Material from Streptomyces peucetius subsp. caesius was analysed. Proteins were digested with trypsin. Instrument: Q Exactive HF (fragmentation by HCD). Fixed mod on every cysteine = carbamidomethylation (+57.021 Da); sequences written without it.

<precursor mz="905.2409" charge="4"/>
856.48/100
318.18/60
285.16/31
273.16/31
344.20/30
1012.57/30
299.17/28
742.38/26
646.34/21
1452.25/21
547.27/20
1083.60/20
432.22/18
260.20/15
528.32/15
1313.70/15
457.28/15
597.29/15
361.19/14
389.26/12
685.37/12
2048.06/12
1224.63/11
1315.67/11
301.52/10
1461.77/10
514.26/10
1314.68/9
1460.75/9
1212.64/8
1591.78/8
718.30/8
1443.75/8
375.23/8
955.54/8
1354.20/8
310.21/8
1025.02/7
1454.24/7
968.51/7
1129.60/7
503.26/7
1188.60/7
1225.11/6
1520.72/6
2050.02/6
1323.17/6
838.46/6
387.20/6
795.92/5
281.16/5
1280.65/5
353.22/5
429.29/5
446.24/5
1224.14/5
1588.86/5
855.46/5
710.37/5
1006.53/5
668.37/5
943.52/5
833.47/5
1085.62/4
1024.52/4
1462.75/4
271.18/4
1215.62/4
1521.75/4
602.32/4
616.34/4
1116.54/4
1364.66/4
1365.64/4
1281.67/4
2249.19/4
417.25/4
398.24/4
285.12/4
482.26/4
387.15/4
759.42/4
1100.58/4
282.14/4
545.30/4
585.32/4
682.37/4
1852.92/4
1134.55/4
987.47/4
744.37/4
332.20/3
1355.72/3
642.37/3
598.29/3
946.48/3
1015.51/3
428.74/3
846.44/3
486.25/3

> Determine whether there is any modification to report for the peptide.
Modifications to report: none.

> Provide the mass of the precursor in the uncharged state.
With 1.00728 as the proton mass, (m/z − 1.00728) × 4 = 3616.934 Da.

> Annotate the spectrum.
mz,ion
856.48,y8
318.18,b3
285.16,VNA internal
344.20,PVF internal
1012.57,y10
299.17,NAL internal
646.34,y6
1452.25,y27^2+
547.27,y5
1083.60,y11
432.22,AFVN internal
260.20,y2
528.32,PVFIA internal
1313.70,y13
457.28,LPVF internal
597.29,PIVGDD internal
361.19,FVN internal
389.26,a4
1224.63,y23^2+ isotope
514.26,b5-NH3
1460.75,y14
1212.64,y12
1443.75,y14-NH3
375.23,y3
955.54,y9
1354.20,y25^2+
310.21,LPV internal
968.51,y27^3+
1188.60,y22^2+
1323.17,b25-H2O^2+
838.46,y8-H2O
1280.65,y24^2+
1224.14,y23^2+
1588.86,y15
1006.53,b19-H2O^2+
1215.62,y23-NH3^2+
602.32,b6
417.25,b4
398.24,VNAL internal
482.26,PIVGD internal
387.15,VGDD internal
759.42,y7
1100.58,y20-H2O^2+
332.20,FIA internal
428.74,y8^2+

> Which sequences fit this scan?
1. VAFVNALPVFIAGTKEWADKFTEAGVPIVGDDIK [almost certain]

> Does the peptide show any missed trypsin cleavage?
It contains 2, located after K15 and K20.

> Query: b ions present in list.
b3, b4 and b6.